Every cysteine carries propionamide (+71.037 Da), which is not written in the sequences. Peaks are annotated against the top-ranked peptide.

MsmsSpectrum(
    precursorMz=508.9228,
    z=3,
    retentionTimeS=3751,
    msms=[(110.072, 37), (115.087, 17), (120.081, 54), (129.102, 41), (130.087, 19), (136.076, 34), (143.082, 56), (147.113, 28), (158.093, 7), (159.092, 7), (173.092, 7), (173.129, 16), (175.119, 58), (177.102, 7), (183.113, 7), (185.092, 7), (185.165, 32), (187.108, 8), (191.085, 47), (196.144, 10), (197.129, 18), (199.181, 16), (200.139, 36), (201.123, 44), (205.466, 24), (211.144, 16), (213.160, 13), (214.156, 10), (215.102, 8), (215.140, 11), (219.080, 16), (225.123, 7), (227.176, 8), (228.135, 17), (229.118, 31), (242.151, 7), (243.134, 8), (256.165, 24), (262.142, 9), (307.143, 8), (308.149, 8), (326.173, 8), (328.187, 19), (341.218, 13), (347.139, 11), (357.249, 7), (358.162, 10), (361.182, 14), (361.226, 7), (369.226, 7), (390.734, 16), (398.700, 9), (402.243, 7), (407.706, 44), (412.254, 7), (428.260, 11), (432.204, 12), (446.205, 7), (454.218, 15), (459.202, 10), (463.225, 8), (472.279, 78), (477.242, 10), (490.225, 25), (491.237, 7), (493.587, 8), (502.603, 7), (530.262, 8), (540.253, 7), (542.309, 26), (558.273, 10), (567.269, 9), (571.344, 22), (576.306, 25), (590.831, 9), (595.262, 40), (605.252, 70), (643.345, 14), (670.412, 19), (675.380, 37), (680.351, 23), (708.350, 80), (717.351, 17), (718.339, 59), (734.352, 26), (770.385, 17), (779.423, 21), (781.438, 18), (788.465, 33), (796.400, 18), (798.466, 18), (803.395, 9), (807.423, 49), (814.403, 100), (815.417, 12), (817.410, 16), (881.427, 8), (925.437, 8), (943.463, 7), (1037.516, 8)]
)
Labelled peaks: y1 (175.119), y3 (361.182), y4 (490.225), y5 (605.252), y6 (718.339), y7 (817.410), b3 (432.204), b4 (595.262), b5 (708.350), b6 (807.423), y1-NH3 (158.093), a4 (567.269), a5 (680.351), a6 (779.423), int. VLD (328.187), int. LDE (358.162), imm Y (136.076)
Candidates, best first: {"RCTYLVLDEADR": 0.99}
Mods: only the fixed ones
Molecular formula: C64H105N19O22S
Mass error: +4.2 ppm
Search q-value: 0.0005
From protein: Probable ATP-dependent RNA helicase DDX17 (DDX17, Q92841)
Measured neutral mass: 1523.747 Da
Residues whose order the peaks leave open: R1-T3, A10-D11

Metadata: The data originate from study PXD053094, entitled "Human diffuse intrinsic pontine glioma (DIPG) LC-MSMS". Taxon: Homo sapiens. Conditions of this sample: material: anti-Flag immunoprecipitate from whole-cell lysate; extract: Flag affinity pull-down, SDS-PAGE gel bands. Protein digestion was performed with trypsin. Instrument = Q Exactive HF; fragmentation = HCD.